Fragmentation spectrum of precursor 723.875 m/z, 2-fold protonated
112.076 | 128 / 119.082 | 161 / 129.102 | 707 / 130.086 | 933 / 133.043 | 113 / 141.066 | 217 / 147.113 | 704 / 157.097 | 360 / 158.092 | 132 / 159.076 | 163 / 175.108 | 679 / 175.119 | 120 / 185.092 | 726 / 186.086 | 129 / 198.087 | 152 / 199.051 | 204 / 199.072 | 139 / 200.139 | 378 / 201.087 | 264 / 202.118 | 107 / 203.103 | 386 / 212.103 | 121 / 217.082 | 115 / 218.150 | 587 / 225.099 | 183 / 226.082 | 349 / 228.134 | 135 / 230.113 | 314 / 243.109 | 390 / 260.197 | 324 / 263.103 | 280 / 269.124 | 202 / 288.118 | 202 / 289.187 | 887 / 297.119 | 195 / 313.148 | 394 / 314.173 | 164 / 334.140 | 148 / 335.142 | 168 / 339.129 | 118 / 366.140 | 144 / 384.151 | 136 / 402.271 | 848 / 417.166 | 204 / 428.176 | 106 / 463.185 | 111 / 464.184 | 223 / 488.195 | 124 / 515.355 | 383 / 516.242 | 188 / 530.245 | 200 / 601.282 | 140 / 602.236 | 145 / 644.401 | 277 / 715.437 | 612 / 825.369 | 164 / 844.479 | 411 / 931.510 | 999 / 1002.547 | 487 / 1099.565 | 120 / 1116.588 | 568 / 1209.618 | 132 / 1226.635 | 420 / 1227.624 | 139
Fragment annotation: 147.113 = y1 +K, 218.150 = y2 +A, 289.187 = y3 +A, 402.271 = y4 +L, 515.355 = y5 +I, 644.401 = y6 +E, 715.437 = y7 +A, 844.479 = y8 +E, 931.510 = y9 +S, 1002.547 = y10 +A, 1116.588 = y11 +N, 203.103 = b2 +TT, 516.242 = b5 +QNA, 129.102 = y1-H2O, 130.086 = y1-NH3, 200.139 = y2-H2O, 1099.565 = y11-NH3, 1226.635 = y12-H2O, 1227.624 = y12-NH3, 185.092 = b2-H2O, 313.148 = b3-H2O, 428.176 = b4-NH3, 175.108 = a2, 141.066 = internal-AS-H2O, 158.092 = internal-NA-CO, 159.076 = internal-AS, 186.086 = internal-NA, 199.072 = internal-SE-H2O, 201.087 = internal-EA, 202.118 = internal-TQ-CO, 212.103 = internal-TQ-H2O, 217.082 = internal-SE, 230.113 = internal-TQ, 243.109 = internal-QN, 288.118 = internal-ASE, 314.173 = internal-AEI
Top hit: TTQNASEAEILAAK
Confidence in the match: almost certain
Mods: none
Calculated monoisotopic mass: 1445.7362 Da
Share of listed intensity explained: 74%
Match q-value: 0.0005

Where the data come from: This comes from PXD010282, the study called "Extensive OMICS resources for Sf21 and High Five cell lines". The study covers Spodoptera frugiperda and Trichoplusia ni. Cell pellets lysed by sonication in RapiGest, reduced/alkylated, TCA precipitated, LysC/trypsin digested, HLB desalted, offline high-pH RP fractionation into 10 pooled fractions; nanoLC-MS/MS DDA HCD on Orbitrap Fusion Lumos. Sample details: strain: Sf21; material: cells; extract: tryptic peptides, high pH reversed-phase prefractionated; method: MaxQuant Andromeda peak list, HCD FTMS. Proteolysis was carried out with trypsin. Fragment peaks have been charge-reduced to 1+ wherever their charge could be determined.